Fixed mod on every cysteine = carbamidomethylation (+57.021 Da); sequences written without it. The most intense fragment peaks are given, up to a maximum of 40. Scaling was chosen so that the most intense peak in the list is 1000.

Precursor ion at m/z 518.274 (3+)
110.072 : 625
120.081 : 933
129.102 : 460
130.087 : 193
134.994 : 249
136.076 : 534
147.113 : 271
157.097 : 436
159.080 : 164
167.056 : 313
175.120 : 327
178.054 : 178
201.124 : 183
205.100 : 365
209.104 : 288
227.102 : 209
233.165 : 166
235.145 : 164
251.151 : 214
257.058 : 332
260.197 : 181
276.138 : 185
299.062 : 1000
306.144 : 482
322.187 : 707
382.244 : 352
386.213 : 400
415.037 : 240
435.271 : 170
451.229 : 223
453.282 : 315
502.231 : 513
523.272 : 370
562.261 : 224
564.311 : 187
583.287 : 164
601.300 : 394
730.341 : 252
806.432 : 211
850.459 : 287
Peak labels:
- 382.244: y3 +HIL
- 453.282: y4 +A
- 276.138: b2 +M(ox)K
- 502.231: b4 +PE
- 601.300: b5 +V
- 730.341: b6 +E
- 435.271: y4-H2O
- 806.432: y7-NH3
- 583.287: b5-H2O
- 322.187: internal LAH
- 451.229: internal ELAH
- 110.072: imm H
Candidates:
#1 M(ox)KPEVEQELAHIL | very high, 98%
Modified residues: oxidation on M1
Intensity explained: 31%
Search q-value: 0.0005
Order not fixed by the main ion series: M1-K2, P3-E4, Q7-L9, H11-L13

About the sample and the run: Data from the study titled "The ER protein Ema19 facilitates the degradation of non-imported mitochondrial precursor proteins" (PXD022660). The study's record names Chlamydomonas reinhardtii and Saccharomyces cerevisiae. Sample conditions: material: cell lysate; medium: full medium with 2% glucose; extract: GFP-Trap co-immunoprecipitation, on-bead tryptic digest. The sample was digested using trypsin. Spectra from Q Exactive HF. The peak lists were processed by MaxQuant, which moves fragments of known charge to their 1+ m/z.